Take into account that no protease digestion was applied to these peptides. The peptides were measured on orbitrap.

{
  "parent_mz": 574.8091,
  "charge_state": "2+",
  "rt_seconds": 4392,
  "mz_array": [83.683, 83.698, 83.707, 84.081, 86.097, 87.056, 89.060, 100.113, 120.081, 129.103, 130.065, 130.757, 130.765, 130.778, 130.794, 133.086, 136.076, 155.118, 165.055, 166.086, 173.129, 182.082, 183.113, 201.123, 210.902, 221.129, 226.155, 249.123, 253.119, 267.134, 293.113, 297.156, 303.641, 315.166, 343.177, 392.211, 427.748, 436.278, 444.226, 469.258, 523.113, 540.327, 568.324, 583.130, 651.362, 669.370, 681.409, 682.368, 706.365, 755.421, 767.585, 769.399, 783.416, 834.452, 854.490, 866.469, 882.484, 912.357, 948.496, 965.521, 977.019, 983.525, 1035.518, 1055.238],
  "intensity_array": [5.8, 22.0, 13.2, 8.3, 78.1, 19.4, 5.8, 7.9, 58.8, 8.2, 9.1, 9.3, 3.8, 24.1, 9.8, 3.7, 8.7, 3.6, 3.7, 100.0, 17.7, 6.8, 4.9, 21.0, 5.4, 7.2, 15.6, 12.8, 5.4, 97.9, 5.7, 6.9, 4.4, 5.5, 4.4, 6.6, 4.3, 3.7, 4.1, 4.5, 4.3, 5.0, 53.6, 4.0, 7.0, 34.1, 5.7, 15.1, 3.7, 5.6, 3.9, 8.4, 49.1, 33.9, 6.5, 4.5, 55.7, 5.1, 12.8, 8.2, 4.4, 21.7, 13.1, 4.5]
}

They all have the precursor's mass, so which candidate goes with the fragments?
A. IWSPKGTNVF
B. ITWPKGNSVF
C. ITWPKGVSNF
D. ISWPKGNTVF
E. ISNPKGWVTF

Which one? E, ISNPKGWVTF. How many b and y ions match? 4 for A, 3 for B, 3 for C, 8 for D and 11 for E.

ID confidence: confident, 99%
Interpreted peaks:
m/z 84.081: imm K-17
m/z 86.097: imm L/I
m/z 87.056: imm N
m/z 120.081: imm F
m/z 166.086: y1
m/z 173.129: a2
m/z 183.113: b2-18
m/z 201.123: b2
m/z 226.155: PK internal
m/z 249.123: y2-18
m/z 267.134: y2
m/z 297.156: b3-18
m/z 315.166: b3
m/z 343.177: GWV internal
m/z 392.211: b7^2
m/z 444.226: GWVT internal
m/z 469.258: PKGW internal
m/z 568.324: PKGWV internal
m/z 669.370: PKGWVT internal
m/z 755.421: a7
m/z 783.416: b7
m/z 834.452: y7
m/z 854.490: a8
m/z 882.484: b8
m/z 948.496: y8
m/z 965.521: b9-18
m/z 983.525: b9
m/z 1035.518: y9